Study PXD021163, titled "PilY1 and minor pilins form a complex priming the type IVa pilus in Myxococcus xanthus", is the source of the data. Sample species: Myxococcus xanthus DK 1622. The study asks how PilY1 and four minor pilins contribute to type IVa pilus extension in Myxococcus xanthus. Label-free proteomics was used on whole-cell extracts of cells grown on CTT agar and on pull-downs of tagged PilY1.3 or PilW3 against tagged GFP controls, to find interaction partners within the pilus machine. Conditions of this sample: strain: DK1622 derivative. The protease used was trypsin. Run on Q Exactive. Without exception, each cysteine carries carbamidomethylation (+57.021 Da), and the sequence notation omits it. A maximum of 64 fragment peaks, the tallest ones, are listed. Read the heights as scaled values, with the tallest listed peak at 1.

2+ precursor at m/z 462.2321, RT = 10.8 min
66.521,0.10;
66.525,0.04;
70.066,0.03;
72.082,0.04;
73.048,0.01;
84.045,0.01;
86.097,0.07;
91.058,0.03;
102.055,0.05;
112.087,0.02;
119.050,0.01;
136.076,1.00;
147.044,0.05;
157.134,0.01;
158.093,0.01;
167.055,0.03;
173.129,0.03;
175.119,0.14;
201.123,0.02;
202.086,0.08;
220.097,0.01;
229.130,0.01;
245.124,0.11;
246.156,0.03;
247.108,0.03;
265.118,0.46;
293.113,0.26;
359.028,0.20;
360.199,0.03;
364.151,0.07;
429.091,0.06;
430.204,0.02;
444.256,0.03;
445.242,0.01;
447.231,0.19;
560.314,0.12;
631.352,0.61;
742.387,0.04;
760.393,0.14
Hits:
  YEALSNAR, very high, 99%
Modified residues: none
Calculated monoisotopic mass: 922.4508 Da
From protein: Lipoprotein (MXAN_2903, Q1D8A9)
Protein's organism: Myxococcus xanthus
Neutral mass: 922.450 Da
Order not shown by the fragments: none
Interpreted peaks: y(1) +R = 175.119; y(2) +A = 246.156; y(3) +N = 360.199; y(4) +S = 447.231; y(5) +L = 560.314; y(6) +A = 631.352; y(7) +E = 760.393; b(2) +YE = 293.113; b(3) +A = 364.151; y(1)-NH3 = 158.093; y(2)-NH3 = 229.130; y(4)-NH3 = 430.204; y(7)-H2O = 742.387; a(2) = 265.118; internal-LS-CO = 173.129; internal-LS = 201.123; imm(E-H2O) = 84.045; imm(L/I) = 86.097; imm(E) = 102.055; imm(R-NH3) = 112.087; imm(Y) = 136.076